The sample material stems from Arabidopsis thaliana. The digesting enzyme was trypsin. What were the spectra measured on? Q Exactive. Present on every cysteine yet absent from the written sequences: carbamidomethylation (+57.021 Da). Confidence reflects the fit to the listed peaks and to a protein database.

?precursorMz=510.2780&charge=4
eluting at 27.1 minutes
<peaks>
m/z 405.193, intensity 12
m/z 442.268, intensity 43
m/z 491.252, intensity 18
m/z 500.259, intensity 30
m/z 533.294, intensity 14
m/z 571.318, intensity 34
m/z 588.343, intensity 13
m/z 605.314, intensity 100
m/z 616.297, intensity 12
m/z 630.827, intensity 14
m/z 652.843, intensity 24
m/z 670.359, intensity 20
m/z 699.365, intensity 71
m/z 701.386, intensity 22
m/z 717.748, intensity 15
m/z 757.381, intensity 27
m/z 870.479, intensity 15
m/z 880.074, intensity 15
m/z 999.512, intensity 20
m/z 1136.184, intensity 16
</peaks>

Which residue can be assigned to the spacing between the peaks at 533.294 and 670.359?
Subtraction gives 137.065, which matches the residue mass of histidine (H) (137.059).

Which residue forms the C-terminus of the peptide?
K, lysine.

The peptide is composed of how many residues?
Number of residues: 17.

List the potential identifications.
KAEIEQLQVEISHKEEK
Confidence: 99%

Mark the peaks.
- y3, 405.193
- b4, 442.268
- y8-H2O++, 491.252
- y8++, 500.259
- y4, 533.294
- b5, 571.318
- y10-NH3++, 605.314
- y5, 670.359
- b6, 699.365
- y6, 757.381
- y7, 870.479
- y8, 999.512

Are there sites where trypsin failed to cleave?
Missed after K1 and K14; count 2.

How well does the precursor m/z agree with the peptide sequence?
Compared with the calculated m/z (510.2758), the error amounts to +4.2 ppm.